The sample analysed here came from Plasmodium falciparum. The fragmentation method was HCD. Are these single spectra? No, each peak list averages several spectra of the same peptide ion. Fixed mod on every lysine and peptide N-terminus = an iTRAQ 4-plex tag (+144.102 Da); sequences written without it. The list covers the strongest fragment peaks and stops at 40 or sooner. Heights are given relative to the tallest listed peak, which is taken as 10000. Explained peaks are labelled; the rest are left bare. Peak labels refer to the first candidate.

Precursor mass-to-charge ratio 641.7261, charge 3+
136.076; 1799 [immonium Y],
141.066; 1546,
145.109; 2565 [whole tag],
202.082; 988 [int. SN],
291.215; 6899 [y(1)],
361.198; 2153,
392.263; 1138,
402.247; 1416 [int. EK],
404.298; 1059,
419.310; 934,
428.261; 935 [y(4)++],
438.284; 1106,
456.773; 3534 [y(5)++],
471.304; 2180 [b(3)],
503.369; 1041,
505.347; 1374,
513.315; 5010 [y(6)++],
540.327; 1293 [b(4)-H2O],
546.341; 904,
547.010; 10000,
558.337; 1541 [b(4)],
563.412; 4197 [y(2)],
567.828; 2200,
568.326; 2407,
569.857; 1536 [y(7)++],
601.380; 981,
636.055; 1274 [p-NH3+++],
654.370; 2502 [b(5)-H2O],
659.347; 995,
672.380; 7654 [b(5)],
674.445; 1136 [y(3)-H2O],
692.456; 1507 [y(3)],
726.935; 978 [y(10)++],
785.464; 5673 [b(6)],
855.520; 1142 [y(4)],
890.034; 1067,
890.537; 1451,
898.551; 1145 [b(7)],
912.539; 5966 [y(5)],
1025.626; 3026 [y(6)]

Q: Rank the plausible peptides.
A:
1. VQVSNLILGYEKK	99%

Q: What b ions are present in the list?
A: b3, b4, b5, b6 and b7.

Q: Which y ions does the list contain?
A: y1, y2, y3, y4, y5, y6, y7 and y10.

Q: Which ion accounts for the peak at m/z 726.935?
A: The ion observed at m/z 726.935 is y(10)++. It represents the last 10 residues (SNLILGYEKK), charge 2+.